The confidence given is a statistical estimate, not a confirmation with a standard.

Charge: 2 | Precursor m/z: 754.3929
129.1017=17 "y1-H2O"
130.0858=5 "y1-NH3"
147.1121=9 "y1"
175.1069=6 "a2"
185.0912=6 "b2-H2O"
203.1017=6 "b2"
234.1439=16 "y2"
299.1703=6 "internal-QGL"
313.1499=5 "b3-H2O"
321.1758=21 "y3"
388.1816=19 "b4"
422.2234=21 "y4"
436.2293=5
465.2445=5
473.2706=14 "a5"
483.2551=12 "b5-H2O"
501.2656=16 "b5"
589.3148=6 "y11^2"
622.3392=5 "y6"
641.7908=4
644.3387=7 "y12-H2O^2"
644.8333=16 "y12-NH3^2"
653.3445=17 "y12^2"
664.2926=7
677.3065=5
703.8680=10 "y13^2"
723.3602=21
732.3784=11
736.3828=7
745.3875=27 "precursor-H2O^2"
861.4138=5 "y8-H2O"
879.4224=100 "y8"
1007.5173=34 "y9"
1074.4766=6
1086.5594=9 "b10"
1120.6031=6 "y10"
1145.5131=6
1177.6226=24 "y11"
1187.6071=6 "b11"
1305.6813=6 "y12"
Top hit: TTQGLKPC[Carbamidomethyl]SITSSK
Match probability: 0.99
Next best: none
Modifications: carbamidomethylation on C8; Chemical formula: C62H110N18O23S; Calculated mass: 1506.7712 Da; Explained intensity: 86%; Backbone bonds with an ion: 11 of 13; Neutral mass: 1506.771 Da

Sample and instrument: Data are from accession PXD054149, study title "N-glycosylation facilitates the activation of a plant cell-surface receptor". The sample is from Arabidopsis thaliana. Peptides were generated by digestion with trypsin. Run on Orbitrap Fusion Lumos, fragmented with HCD.